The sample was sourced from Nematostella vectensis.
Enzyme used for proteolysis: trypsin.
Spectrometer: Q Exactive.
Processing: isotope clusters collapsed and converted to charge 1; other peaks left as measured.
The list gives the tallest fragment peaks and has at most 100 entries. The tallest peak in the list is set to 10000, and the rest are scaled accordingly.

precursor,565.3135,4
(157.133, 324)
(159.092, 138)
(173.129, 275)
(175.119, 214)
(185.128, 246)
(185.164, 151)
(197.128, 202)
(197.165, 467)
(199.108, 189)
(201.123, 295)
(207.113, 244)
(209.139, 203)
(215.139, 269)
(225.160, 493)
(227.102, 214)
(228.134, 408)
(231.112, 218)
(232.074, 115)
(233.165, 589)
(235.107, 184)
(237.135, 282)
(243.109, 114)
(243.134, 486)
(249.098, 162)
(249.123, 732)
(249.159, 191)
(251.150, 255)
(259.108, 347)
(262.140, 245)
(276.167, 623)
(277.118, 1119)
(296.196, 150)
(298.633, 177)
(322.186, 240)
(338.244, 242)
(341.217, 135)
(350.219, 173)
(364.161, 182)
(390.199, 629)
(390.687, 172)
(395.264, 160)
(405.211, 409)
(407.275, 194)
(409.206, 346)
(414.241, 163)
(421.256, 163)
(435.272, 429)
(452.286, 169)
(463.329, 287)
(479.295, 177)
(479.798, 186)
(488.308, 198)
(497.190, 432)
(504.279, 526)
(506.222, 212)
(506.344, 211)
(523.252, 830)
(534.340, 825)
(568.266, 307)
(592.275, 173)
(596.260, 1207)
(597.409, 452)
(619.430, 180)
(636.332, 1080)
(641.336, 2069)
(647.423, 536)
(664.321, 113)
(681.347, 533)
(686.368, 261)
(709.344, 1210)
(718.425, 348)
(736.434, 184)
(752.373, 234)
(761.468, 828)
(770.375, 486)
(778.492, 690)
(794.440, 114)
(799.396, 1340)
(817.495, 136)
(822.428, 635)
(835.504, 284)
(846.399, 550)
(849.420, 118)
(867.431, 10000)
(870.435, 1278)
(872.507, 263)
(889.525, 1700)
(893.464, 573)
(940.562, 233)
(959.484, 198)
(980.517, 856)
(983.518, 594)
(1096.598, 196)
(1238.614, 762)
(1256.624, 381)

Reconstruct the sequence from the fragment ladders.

Taking the precursor at m/z 565.3135 with its charge of 4+, we get a neutral mass of 2257.225 Da.

The y series is read from the C-terminus and starts from water plus a proton (19.018):
y1 175.119: +156.101 = R
y2 276.167: +101.048 = T
y3 405.211: +129.044 = E
y4 504.279: +99.068 = V
y5 641.336: +137.057 = H
y6 770.375: +129.039 = E
y7 867.431: +97.056 = P
y8 980.517: +113.086 = L/I
y10 1256.624: +276.107 = a mass that would fit E + F
Final y -> MH+: 1001.61 = an open gap

b series (read from the N-terminus; start 1.007, a proton):
b2 185.128: +184.121 = a mass that would fit A + L/I
b4 435.272: +250.144 = a mass that would fit H + L/I
b5 534.340: +99.068 = V
b6 647.423: +113.083 = L/I
b7 761.468: +114.045 = N
b8 889.525: +128.057 = Q

The complement of y 1256.624 lies 113.09 from b 889.525: L/I

These steps get as far as (184.121 Da)(250.144 Da)VLNQL(276.107 Da)LPEHVETR, leaving the gaps open. Read L as L or I.

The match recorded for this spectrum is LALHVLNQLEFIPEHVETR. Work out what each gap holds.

LA weighs 184.121, for the gap of 184.121.
LH weighs 250.143, for the gap of 250.144.
EF weighs 276.111, for the gap of 276.107.
The whole peptide comes to 2257.222 Da, against 2257.225 measured.

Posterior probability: 0.99
Interpreted peaks:
  175.12 y1
  276.17 y2
  405.21 y3
  504.28 y4
  641.34 y5
  770.38 y6
  867.43 y7
  980.52 y8
  1256.62 y10
  185.13 b2
  435.27 b4
  534.34 b5
  647.42 b6
  761.47 b7
  889.53 b8
  752.37 y6-H2O
  849.42 y7-H2O
  1238.61 y10-H2O
  872.51 b8-NH3
  983.52 b17-NH3 2+
  157.13 a2
  407.28 a4
  506.34 a5
  619.43 a6
  199.11 internal-PE-CO
  209.14 internal-HV-CO
  215.14 internal-LE-CO
  227.10 internal-PE
  228.13 internal-LN
  237.14 internal-HV
  243.11 internal-NQ
  243.13 internal-LE
  249.12 internal-EF-CO
  251.15 internal-LH
  259.11 internal-EF-H2O
  277.12 internal-EF
  322.19 internal-ALH
  350.22 internal-LHV
  364.16 internal-PEH
  390.20 internal-LEF
  421.26 internal-ALHV
  592.28 internal-PEHVE